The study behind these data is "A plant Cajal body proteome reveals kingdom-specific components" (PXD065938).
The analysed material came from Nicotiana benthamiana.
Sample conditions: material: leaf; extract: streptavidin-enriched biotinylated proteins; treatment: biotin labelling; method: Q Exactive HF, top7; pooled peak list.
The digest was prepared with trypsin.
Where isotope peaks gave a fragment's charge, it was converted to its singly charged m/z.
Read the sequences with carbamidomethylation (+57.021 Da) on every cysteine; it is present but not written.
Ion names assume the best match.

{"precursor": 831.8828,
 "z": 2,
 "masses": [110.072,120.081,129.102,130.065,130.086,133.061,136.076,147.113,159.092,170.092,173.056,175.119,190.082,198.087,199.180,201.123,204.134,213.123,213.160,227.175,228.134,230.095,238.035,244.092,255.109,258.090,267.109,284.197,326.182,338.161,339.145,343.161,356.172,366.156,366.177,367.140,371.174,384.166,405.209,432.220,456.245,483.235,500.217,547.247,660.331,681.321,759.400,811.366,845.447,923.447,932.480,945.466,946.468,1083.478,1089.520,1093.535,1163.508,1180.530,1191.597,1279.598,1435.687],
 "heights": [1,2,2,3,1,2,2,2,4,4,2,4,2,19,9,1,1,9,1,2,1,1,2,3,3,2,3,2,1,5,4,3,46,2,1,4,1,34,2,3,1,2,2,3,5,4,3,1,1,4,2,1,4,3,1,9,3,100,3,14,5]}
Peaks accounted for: 175.119 -> y1 | 405.209 -> y3 | 681.321 -> y5 | 923.447 -> y7 | 1083.478 -> y8 | 1180.530 -> y9 | 1279.598 -> y10 | 198.087 -> b2 | 384.166 -> b3 | 483.235 -> b4 | 1163.508 -> y9-NH3 | 366.156 -> b3-H2O | 367.140 -> b3-NH3 | 170.092 -> a2 | 356.172 -> a3 | 230.095 -> int(PC-CO) | 258.090 -> int(PC) | 371.174 -> int(PCL) | 500.217 -> int(PCLE) | 120.081 -> immonium F | 159.092 -> immonium W
Peptide call: [Delta:H(2)C(2)]-NGWVPCLEFETER [80%]; or anything else [20%]
Neutral mass: 1661.751 Da